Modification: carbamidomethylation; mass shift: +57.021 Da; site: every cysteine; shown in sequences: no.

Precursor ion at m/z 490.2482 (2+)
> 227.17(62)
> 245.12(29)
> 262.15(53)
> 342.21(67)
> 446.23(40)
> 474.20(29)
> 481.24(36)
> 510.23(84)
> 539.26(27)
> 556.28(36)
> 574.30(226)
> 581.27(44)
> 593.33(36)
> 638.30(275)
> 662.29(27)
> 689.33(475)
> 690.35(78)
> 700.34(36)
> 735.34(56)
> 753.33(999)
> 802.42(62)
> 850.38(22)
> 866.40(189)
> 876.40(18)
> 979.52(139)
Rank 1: IIDGATM(+15.99)SR
Estimated probability: 0.99
Modified residues: oxidation on M7
Calculated mass: 978.4804 Da
Error: +1.4 ppm
Intensity explained: 66%
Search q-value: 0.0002
Measured neutral mass: 978.482 Da
Assignments:
> 227.17(62) b2
> 245.12(29) n/a
> 262.15(53) y2
> 342.21(67) b3
> 446.23(40) n/a
> 474.20(29) n/a
> 481.24(36) precursor-H2O++
> 510.23(84) y4
> 539.26(27) n/a
> 556.28(36) n/a
> 574.30(226) y6-CH4SO
> 581.27(44) y5
> 593.33(36) n/a
> 638.30(275) y6
> 662.29(27) n/a
> 689.33(475) n/a
> 690.35(78) n/a
> 700.34(36) b7-H2O
> 735.34(56) n/a
> 753.33(999) y7
> 802.42(62) n/a
> 850.38(22) n/a
> 866.40(189) y8
> 876.40(18) n/a
> 979.52(139) n/a

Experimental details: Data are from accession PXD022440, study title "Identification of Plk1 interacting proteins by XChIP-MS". Biological source: Xenopus laevis. Recorded for this sample: material: chromatin immunoprecipitate from sperm nuclei replicated in egg extract; extract: formaldehyde cross-linked chromatin immunoprecipitation, in-gel tryptic digest. Protease used: trypsin. Mass spectrometer: TripleTOF 4600.